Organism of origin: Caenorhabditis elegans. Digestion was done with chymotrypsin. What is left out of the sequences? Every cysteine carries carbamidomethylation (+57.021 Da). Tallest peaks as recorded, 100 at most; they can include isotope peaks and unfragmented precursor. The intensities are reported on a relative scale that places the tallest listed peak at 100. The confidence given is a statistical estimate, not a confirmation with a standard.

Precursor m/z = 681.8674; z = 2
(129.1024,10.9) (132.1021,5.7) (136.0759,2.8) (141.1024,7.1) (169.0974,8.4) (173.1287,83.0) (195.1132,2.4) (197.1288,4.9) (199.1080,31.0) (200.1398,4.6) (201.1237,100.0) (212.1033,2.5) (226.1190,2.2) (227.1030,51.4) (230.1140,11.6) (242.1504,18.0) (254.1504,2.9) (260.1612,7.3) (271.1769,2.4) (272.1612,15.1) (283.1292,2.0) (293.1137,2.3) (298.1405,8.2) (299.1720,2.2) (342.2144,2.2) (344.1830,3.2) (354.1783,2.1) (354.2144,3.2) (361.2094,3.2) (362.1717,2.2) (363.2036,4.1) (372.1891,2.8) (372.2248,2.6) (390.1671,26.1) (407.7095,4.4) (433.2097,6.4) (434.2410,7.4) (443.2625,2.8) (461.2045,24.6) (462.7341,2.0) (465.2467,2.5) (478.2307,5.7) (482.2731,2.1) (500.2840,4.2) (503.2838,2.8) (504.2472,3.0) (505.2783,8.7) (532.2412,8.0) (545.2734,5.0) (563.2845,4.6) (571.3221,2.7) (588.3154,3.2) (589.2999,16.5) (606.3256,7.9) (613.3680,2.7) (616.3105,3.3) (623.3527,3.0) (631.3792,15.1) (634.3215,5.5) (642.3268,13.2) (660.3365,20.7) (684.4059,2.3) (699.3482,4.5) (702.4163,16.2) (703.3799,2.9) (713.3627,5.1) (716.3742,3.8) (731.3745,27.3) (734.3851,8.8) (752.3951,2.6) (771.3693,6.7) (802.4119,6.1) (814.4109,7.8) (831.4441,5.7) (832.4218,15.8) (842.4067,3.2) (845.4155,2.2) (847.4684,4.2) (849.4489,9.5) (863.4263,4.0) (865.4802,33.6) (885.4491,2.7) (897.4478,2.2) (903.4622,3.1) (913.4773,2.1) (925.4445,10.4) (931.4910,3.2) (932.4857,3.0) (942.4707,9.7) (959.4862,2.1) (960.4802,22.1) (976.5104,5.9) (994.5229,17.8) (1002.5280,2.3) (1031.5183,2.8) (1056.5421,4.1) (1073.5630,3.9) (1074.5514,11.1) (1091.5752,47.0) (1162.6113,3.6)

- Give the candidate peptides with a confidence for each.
  SLAPEYAKAATQL 99%

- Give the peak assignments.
  y1 = 132.1021 | immonium Y = 136.0759 | internal AP-CO = 141.1024 | internal AP = 169.0974 | a2 = 173.1287 | internal PE-CO = 199.1080 | internal AK = 200.1398 | b2 = 201.1237 | internal TQ-H2O = 212.1033 | internal PE = 227.1030 | internal TQ = 230.1140 | y2-H2O = 242.1504 | b3-H2O = 254.1504 | y2 = 260.1612 | internal AKA = 271.1769 | b3 = 272.1612 | internal EY = 293.1137 | internal APE = 298.1405 | internal AKAA = 342.2144 | y3-NH3 = 344.1830 | y3 = 361.2094 | internal YAK = 363.2036 | internal AATQ = 372.1891 | internal KAAT = 372.2248 | internal PEY = 390.1671 | internal YAKA = 434.2410 | internal APEY = 461.2045 | y5 = 503.2838 | internal PEYAK = 589.2999 | y6-H2O = 613.3680 | y6 = 631.3792 | internal PEYAKA = 660.3365 | y7-H2O = 684.4059 | y7 = 702.4163 | y8-H2O = 847.4684 | y8 = 865.4802 | b9-H2O = 913.4773 | b9 = 931.4910 | y9-H2O = 976.5104 | y9 = 994.5229 | b10 = 1002.5280 | y10-H2O = 1073.5630 | y10-NH3 = 1074.5514 | y10 = 1091.5752 | y11 = 1162.6113

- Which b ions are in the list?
  b2, b3, b9 and b10.

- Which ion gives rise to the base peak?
  The m/z 201.1237 peak is b2, meaning the first 2 residues (SL), charge 1+.

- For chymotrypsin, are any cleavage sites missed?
  The chain stayed uncut after L2 and Y6, which makes 2.